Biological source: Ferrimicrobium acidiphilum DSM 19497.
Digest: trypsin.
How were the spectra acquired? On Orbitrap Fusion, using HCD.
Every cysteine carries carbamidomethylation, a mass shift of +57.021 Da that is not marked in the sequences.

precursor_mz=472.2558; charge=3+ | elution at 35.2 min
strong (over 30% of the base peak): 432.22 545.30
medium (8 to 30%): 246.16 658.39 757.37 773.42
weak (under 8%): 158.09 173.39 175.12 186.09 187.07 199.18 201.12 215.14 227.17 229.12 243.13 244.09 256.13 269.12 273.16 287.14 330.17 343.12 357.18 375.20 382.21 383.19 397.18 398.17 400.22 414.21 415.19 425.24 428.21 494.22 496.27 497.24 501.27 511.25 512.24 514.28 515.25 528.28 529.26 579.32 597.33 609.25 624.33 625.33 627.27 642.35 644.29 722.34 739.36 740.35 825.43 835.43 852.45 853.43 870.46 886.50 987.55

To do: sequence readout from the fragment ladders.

Neutral mass 1413.746 Da (precursor m/z 472.2558, 3+).

We read the y series from the C-terminus, starting from water plus a proton (19.018):
y1 175.12: +156.10 = R
y2 246.16: +71.04 = A
y3 375.20: +129.04 = E
y4 432.22: +57.02 = G
y5 545.30: +113.08 = L/I
y6 658.39: +113.09 = L/I
y7 773.42: +115.03 = D
y8 886.50: +113.08 = L/I
y9 987.55: +101.05 = T
MH+ minus the last y ion: 427.20 = a stretch that the mass alone does not identify

b-ion series, N-terminus onward, starting at 1.007 (a proton):
b2 243.13: +242.12 = a gap that may be E + L/I, or K + N (this step gives no order)
b3 357.18: +114.05 = N
b4 428.21: +71.03 = A
b5 529.26: +101.05 = T
b6 642.35: +113.09 = L/I
b7 757.37: +115.02 = D
b8 870.46: +113.09 = L/I

Combined: [gap 242.12]NATLDLLGEAR. These steps give only the mass of each gap. Any L could be I.

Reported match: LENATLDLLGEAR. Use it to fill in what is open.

242.12 = LE (calculated 242.127)
Whole peptide: calculated 1413.746 Da, measured 1413.746.

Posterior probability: 99%
Identified fragments:
m/z 432.22: y4
m/z 545.30: y5
m/z 757.37: b7
m/z 246.16: y2
m/z 773.42: y7
m/z 658.39: y6
m/z 511.25: b5-H2O
m/z 529.26: b5
m/z 870.46: b8
m/z 740.35: b7-NH3
m/z 739.36: b7-H2O
m/z 853.43: b8-NH3
m/z 375.20: y3
m/z 273.16: y5^2+
m/z 175.12: y1
m/z 428.21: b4
m/z 215.14: a2
m/z 357.18: b3
m/z 624.33: b6-H2O
m/z 243.13: b2
m/z 201.12: int LD-CO
m/z 229.12: int LD
m/z 852.45: b8-H2O
m/z 642.35: b6
m/z 415.19: y4-NH3
m/z 330.17: int TLD
m/z 199.18: int LL-CO
m/z 269.12: int NAT-H2O
m/z 158.09: y1-NH3
m/z 886.50: y8
m/z 186.09: int NA
m/z 400.22: a4
m/z 987.55: y9
m/z 227.17: int LL
m/z 501.27: a5
m/z 528.28: y5-NH3
m/z 414.21: y4-H2O
m/z 187.07: int GE
m/z 244.09: int EN
m/z 287.14: int NAT